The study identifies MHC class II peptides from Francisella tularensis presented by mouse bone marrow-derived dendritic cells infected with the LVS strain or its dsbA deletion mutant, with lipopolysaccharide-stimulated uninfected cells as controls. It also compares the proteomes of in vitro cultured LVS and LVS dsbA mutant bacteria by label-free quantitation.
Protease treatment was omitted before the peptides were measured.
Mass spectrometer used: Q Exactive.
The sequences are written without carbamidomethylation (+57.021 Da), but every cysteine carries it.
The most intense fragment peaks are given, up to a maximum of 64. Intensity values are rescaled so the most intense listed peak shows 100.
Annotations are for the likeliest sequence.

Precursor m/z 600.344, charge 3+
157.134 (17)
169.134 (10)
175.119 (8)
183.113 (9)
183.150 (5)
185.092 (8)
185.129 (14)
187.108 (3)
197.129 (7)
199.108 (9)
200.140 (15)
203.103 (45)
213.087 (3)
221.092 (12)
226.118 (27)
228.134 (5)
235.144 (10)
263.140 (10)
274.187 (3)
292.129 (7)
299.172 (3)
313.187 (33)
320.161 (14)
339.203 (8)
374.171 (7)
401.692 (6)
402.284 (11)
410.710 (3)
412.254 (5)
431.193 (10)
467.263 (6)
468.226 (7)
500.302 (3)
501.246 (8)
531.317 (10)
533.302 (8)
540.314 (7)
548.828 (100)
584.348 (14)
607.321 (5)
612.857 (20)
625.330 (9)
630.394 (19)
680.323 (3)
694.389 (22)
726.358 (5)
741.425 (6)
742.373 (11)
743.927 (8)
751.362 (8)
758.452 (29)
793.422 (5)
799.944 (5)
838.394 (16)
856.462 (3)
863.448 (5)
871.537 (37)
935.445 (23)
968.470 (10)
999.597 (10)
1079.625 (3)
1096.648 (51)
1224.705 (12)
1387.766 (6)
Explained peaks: 175.119 = y1; 274.187 = y2; 402.284 = y3; 630.394 = y5; 758.452 = y6; 871.537 = y7; 999.597 = y8; 500.302 = y8²⁺; 1096.648 = y9; 548.828 = y9²⁺; 584.348 = y10²⁺; 1224.705 = y11; 612.857 = y11²⁺; 1387.766 = y12; 694.389 = y12²⁺; 743.927 = y13²⁺; 185.129 = b2; 313.187 = b3; 412.254 = b4; 741.425 = y6-NH3; 1079.625 = y9-NH3; 540.314 = y9-NH3²⁺; 157.134 = a2; 200.140 = int QV-CO; 221.092 = int YG; 226.118 = int PQ; 228.134 = int QV; 235.144 = int VY-CO; 263.140 = int VY; 292.129 = int YGA; 299.172 = int AQV; 320.161 = int VYG; 339.203 = int PQL; 467.263 = int PQLQ
Interpretation: LAQVYGAPQLQVEKVR
Certainty: 99%
PTMs: none | Elemental formula: C81H135N23O23 | Explained intensity: 67% | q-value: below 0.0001 | Protein match: Alpha-1,3-mannosyl-glycoprotein 2-beta-N-acetylglucosaminyltransferase (Mgat1, P27808) | Position in protein: 361-376 | Taxon: Mus musculus | Neutral mass: 1798.010 Da | Stretches of unproven order: L1-A2, V12-E13